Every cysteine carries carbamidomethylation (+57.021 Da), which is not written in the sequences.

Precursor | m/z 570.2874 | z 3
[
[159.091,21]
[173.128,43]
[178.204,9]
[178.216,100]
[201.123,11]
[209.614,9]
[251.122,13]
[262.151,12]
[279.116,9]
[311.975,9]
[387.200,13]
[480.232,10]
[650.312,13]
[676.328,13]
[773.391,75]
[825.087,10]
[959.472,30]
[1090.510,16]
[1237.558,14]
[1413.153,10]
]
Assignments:
| m/z | ion |
|---|---|
| 262.151 | y2 |
| 676.328 | y5 |
| 773.391 | y6 |
| 387.200 | y6^2 |
| 959.472 | y7 |
| 480.232 | y7^2 |
| 1090.510 | y8 |
| 1237.558 | y9 |
| 201.123 | b2 |
| 173.128 | a2 |
| 251.122 | internal FM-CO |
| 279.116 | internal FM |
| 159.091 | immonium W |
Putative peptide: SLTAVFMWPGK(gg)DSR
Assignment confidence: high, 99%
Other contenders: none
PTMs: a diglycine remnant of ubiquitin on K11
Precursor error: +0.1 ppm
Bonds covered: 7 of 13
Organism: Homo sapiens
Order taken from the database: S1-L2, T3-V5, G10-D12, S13-R14

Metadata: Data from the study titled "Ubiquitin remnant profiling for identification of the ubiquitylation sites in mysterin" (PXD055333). Organism: Homo sapiens. The sample: strain: HEK293T; material: cells; extract: K-ε-GG ubiquitin remnant peptide enrichment. The digestion used trypsin. Acquisition details: instrument Orbitrap Fusion Lumos, fragmentation HCD.